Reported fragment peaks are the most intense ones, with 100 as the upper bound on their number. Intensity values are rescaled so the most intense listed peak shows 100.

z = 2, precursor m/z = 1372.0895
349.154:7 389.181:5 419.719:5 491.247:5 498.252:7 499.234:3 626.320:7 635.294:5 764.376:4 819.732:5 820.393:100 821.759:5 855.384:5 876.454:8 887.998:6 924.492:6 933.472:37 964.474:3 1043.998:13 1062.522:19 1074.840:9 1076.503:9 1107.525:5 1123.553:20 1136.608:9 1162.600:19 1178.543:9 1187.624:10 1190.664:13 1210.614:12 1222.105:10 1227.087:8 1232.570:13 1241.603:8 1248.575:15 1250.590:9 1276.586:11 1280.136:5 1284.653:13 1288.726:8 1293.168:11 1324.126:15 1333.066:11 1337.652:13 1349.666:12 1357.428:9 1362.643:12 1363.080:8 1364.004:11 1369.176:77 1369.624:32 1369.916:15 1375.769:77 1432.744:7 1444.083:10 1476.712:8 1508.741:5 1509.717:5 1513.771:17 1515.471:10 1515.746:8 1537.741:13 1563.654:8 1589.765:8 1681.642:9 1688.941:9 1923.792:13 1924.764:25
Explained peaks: y7 = 820.393; y8 = 933.472; y9 = 1062.522; b16 = 1923.792; b14 = 1681.642; y12 = 1476.712; precursor-H2O++ = 1363.080
Candidates:
1. DVNDDYETEADEWVELPASFNER (possible)
Precursor neutral mass: 2742.164 Da

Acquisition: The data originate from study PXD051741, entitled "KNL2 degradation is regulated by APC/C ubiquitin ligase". The sample was taken from Arabidopsis thaliana. Conditions of this sample: extract: IgG bead affinity purification, in-gel tryptic digest. Protease for the digest: trypsin. Acquisition was done on maXis.